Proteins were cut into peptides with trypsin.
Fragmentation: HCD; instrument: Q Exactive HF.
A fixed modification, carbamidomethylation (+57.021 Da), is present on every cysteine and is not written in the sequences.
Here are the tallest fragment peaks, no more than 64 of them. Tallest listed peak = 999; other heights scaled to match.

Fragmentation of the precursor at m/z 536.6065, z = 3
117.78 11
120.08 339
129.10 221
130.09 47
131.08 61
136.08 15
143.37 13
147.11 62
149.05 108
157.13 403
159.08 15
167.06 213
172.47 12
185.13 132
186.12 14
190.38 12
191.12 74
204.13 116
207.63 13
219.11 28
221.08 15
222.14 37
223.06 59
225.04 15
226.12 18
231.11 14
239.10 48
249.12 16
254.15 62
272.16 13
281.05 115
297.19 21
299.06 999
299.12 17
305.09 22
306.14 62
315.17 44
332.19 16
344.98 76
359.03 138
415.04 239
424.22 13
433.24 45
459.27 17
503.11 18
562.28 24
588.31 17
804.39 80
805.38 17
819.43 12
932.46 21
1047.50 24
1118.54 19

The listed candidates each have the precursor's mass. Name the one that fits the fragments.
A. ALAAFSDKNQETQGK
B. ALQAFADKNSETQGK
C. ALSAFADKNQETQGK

Option C: ALSAFADKNQETQGK. Ion types: b and y; matched: 9 for A, 6 for B and 11 for C.

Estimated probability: 99%
Labelled peaks:
- 120.08: immonium F
- 129.10: y1-18
- 130.09: y1-17
- 147.11: y1
- 157.13: a2
- 185.13: b2
- 186.12: y2-18
- 204.13: y2
- 254.15: b3-18
- 272.16: b3
- 306.14: int SAF
- 315.17: y3-17
- 332.19: y3
- 433.24: y4
- 562.28: y5
- 804.39: y7
- 932.46: y8
- 1047.50: y9
- 1118.54: y10